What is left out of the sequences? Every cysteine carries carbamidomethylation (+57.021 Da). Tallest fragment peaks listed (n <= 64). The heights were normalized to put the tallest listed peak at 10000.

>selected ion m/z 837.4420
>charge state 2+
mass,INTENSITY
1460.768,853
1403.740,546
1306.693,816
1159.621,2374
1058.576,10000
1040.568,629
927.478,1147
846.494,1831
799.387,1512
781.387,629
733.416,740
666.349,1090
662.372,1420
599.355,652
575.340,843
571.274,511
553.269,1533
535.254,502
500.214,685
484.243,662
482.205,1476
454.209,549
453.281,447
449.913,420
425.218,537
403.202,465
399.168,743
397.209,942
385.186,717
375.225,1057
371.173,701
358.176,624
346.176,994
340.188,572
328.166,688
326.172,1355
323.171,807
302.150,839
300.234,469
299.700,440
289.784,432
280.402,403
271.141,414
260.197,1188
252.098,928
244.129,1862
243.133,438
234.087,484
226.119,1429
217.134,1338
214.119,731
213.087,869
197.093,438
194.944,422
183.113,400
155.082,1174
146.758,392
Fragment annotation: y2 +KL 260.20 | y3 +D 375.23 | y5 +SI 575.34 | y6 +S 662.37 | y7 +A 733.42 | y8 +L 846.49 | y10 +PD 1058.58 | y11 +T 1159.62 | y12 +F 1306.69 | y13 +P 1403.74 | y14 +G 1460.77 | b2 +VN 214.12 | b3 +G 271.14 | y10-H2O 1040.57 | b2-NH3 197.09 | internal-GP 155.08 | internal-PD 213.09 | internal-DK 244.13 | internal-GPF 302.15 | internal-PDL 326.17 | internal-PFT-H2O 328.17 | internal-PFT 346.18 | internal-PDLA 397.21 | internal-PDLAS 484.24 | internal-PDLASS 571.27
Proposed sequence: VNGPFTPDLASSIDKL, probability 0.99
Theoretical neutral mass: 1672.8672 Da
Precursor mass error: +1.3 ppm
Share of listed intensity explained: 59%
Cleavages seen: 11 of 15
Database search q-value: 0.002
Protein: Probable aconitate hydratase, mitochondrial (aco-2, P34455)
Precursor neutral mass: 1672.869 Da

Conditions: The analysed material came from Caenorhabditis elegans. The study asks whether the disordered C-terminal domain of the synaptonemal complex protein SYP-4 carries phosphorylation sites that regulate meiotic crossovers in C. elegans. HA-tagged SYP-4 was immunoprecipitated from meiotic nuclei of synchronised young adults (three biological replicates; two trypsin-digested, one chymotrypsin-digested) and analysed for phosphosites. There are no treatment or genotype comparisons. Recorded for this sample: strain: syp-4::ha(ie29); gfp::cosa-1(meIs8); genotype: HA-tagged SYP-4, GFP-tagged COSA-1; material: meiotic nuclei from germline; time: young adult (48 hours after L1); medium: peptone-enriched nematode growth medium with E. coli OP50; treatment: bait: anti-HA antibody (SYP-4::HA); extract: anti-HA immunoprecipitation, in-gel digestion. Proteolytic enzyme: chymotrypsin.